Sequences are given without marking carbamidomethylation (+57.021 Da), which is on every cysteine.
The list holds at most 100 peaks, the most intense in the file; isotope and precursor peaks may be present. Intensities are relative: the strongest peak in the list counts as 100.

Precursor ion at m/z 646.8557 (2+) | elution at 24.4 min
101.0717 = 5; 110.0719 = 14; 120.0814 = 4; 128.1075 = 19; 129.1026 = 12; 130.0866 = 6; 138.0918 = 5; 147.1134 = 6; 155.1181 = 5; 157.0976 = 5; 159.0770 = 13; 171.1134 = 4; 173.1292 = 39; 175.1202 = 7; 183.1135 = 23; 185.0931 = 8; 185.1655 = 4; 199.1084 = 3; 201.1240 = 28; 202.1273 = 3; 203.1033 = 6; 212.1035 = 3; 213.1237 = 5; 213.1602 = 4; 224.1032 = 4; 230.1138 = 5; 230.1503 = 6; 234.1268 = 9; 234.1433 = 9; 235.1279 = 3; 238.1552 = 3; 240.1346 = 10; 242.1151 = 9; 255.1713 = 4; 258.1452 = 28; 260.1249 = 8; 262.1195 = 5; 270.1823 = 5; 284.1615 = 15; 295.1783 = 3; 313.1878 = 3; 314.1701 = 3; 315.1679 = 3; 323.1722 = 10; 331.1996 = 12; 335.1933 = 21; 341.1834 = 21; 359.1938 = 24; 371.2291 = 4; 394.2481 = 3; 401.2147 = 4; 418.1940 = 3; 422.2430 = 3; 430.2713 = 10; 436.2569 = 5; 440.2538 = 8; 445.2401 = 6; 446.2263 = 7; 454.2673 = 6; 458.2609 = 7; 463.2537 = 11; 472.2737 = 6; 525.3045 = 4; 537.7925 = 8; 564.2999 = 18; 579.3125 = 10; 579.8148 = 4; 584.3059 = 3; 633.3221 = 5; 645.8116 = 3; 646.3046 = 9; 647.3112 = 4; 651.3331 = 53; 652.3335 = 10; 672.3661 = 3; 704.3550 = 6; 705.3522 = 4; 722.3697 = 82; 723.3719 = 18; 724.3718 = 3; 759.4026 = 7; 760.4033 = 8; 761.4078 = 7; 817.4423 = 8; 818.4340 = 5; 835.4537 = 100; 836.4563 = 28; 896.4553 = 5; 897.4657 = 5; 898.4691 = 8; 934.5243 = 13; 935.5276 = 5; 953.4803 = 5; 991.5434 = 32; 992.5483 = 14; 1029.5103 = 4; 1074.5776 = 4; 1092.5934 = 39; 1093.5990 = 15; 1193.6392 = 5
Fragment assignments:
147.1134	y1 +K
234.1433	y2 +S
335.1933	y3 +T
463.2537	y4 +Q
564.2999	y5 +T
651.3331	y6 +S
722.3697	y7 +A
835.4537	y8 +L
934.5243	y9 +V
991.5434	y10 +G
1092.5934	y11 +T
1193.6392	y12 +T
201.1240	b2 +VT
359.1938	b4 +TG
458.2609	b5 +V
129.1026	y1-18
130.0866	y1-17
445.2401	y4-18
446.2263	y4-17
633.3221	y6-18
704.3550	y7-18
817.4423	y8-18
818.4340	y8-17
1074.5776	y11-18
537.7925	y11-18^2+
183.1135	b2-18
284.1615	b3-18
341.1834	b4-18
440.2538	b5-18
173.1292	a2
331.1996	a4
157.0976	int. GV
159.0770	int. TG
185.0931	int. TT-18
185.1655	int. VL-28
203.1033	int. TT
212.1035	int. TQ-18
213.1602	int. VL
230.1138	int. TQ
240.1346	int. TGV-18
242.1151	int. TTG-18
258.1452	int. TGV
260.1249	int. TTG
270.1823	int. GVL
371.2291	int. TGVL
418.1940	int. STQT
101.0717	imm Q
202.1273	b2 isotope
652.3335	y6 isotope
705.3522	y7-18 isotope
723.3719	y7 isotope
724.3718	y7 2nd isotope
836.4563	y8 isotope
935.5276	y9 isotope
992.5483	y10 isotope
1093.5990	y11 isotope
Matches:
  VTTGVLASTQTSK	0.99
Calculated monoisotopic mass: 1291.6983 Da
Error: -1.2 ppm
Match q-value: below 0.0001
Protein match: ABC transporter domain-containing protein (FUG_LOCUS511844, A0A4E9EJE0)
Residues: 72-84
Measured neutral mass: 1291.697 Da

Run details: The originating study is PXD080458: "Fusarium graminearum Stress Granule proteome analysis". Species of origin: Fusarium graminearum. Conditions of this sample: extract: stress granule-enriched fraction. Enzyme: trypsin. Acquisition instrument: Q Exactive.